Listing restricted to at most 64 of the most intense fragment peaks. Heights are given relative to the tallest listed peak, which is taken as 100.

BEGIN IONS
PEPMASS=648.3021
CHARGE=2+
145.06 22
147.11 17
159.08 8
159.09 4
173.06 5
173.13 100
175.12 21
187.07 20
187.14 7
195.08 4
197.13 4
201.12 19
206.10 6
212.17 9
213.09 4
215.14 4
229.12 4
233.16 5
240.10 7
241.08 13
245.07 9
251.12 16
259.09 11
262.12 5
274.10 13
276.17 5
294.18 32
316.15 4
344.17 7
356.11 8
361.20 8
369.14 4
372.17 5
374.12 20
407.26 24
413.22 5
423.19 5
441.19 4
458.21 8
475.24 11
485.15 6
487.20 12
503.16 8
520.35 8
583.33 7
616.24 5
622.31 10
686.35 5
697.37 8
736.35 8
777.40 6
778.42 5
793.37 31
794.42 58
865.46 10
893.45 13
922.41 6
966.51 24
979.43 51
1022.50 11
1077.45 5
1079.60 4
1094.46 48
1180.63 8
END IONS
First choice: SGEEDEEILFK
Match confidence: 99%
PTMs: none
Elemental formula: C56H86N12O23
Matched intensity: 18%
Bond coverage: 8 of 10
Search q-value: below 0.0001
Order not shown by the fragments: S1-G2
Assigned peaks: 294.18 [y2] | 407.26 [y3] | 145.06 [b2] | 147.11 [y1] | 893.45 [y7] | 274.10 [b3] | 1022.50 [y8] | 520.35 [y4] | 778.42 [y6] | 276.17 [y2-H2O]
Apparently also in the isolation window: SLDGEGNFNWR (2+, m/z 647.79): 175.12 [y1] | 201.12 [b2] | 316.15 [b3] | 361.20 [y2] | 475.24 [y3] | 622.31 [y4] | 793.37 [y6] | 922.41 [y7] | 979.43 [y8] | 1094.46 [y9]

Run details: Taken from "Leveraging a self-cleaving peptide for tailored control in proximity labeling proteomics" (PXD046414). The sample analysed here came from Homo sapiens. The sample: material: cells; extract: streptavidin pull-down of biotinylated proteins. Digestion: trypsin. Note that the instrument was Q Exactive HF. Fragment peaks have been charge-reduced to 1+ wherever their charge could be determined.